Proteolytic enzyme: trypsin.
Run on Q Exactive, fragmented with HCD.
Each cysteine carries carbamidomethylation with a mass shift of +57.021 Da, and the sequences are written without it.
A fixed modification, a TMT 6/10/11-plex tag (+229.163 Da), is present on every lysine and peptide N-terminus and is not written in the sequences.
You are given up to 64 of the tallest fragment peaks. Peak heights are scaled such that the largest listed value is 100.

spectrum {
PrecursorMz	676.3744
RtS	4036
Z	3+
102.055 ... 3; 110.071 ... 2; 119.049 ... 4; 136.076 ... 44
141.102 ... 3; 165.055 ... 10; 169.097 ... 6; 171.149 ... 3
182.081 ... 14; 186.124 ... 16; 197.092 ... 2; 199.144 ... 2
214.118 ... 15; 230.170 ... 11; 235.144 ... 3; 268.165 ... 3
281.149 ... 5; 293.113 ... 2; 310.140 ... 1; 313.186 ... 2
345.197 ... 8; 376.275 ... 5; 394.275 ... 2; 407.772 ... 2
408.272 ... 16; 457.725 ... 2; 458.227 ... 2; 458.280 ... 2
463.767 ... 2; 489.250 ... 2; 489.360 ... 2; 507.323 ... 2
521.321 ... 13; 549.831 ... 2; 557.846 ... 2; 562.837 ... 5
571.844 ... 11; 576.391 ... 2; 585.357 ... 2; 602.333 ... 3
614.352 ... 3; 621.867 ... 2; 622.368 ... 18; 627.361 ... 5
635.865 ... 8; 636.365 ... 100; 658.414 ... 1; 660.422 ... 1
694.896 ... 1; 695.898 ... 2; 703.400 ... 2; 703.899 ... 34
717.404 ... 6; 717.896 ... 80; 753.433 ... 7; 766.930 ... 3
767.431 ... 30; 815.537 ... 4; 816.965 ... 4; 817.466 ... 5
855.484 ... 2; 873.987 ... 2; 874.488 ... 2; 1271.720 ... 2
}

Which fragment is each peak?
mz,ion
182.081,y1+ +Y
281.149,y2+ +V
345.197,b1+ +D
458.280,b2+ +L
815.537,b3+ +K
408.272,b3++
521.321,b5++ +PE
571.844,b6++ +T
1271.720,b7+ +E
636.365,b7++
717.896,b8++ +Y
767.431,b9++ +V
816.965,b10++ +V
873.987,b11++ +N
562.837,b6-H2O++
627.361,b7-H2O++
171.149,int VV-CO
186.124,int VN-CO
199.144,int VV
214.118,int VN
293.113,int EY
313.186,int VVN
102.055,E immonium
136.076,Y immonium
230.170,intact tag
817.466,b10++ 13C
874.488,b11++ 13C

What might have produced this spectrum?
DLKPETEYVVNVY
Estimated confidence: 99%